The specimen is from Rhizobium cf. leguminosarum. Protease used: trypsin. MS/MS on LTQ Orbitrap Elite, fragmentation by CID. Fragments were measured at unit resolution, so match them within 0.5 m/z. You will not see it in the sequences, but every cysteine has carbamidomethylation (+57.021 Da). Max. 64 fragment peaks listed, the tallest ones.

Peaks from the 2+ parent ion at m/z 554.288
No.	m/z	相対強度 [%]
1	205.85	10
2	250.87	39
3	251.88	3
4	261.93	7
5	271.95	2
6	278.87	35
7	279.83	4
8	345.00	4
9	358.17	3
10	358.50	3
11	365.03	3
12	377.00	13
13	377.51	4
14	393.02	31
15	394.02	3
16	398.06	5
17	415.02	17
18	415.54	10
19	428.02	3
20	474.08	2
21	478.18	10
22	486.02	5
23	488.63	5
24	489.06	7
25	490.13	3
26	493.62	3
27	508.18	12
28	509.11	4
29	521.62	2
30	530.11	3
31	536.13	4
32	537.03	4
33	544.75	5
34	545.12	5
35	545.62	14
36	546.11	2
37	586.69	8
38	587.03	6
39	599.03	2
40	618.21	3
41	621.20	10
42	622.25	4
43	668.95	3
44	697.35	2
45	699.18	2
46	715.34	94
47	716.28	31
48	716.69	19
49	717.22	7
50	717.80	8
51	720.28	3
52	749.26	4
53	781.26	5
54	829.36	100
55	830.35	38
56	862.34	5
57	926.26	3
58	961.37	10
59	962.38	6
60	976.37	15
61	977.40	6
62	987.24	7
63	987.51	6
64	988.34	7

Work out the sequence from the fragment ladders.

Precursor record: m/z 554.288 | charge 2+ | neutral mass 1106.561 Da.

y ladder from the C-terminus, baseline water + proton = 19.018:
y? 715.34: +696.32 = a gap (residues unknown)
y? 829.36: +114.02 = N
y? 976.37: +147.01 = F
Mass difference, last y ion to MH+: 131.20 = M

Series: b; read from: N-terminus; start: a proton (1.007):
b2 278.87: +277.86 = a gap, perhaps D + Y, or F + M, or M + M(+15.99)
b3 393.02: +114.15 = N
b? 749.26: +356.24 = a gap (residues unknown)
b? 862.34: +113.08 = L/I
b? 961.37: +99.03 = V
How far from the last b ion to MH+ minus water? 128.19 = K/Q

These singly charged ions give only part of the sequence: MFN[gap 356.24]LV(K/Q). L is written for L/I.

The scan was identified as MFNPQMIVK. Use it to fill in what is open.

PQM accounts for the 356.24 gap (calc. 356.152).
Its calculated mass is 1106.562 Da, and the precursor gives 1106.561.

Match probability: 99%
Annotated peaks: {"a2": 250.87, "b2": 278.87, "a3": 365.03, "b3": 393.02, "b3 M+1": 394.02, "y7(2+)": 415.02, "y8(2+)": 488.63, "y6-H2O": 697.35, "y6": 715.34, "y6 M+1": 716.28, "b6": 749.26, "y7": 829.36, "y7 M+1": 830.35, "b7": 862.34, "b8": 961.37, "b8 M+1": 962.38, "y8": 976.37, "y8 M+1": 977.40}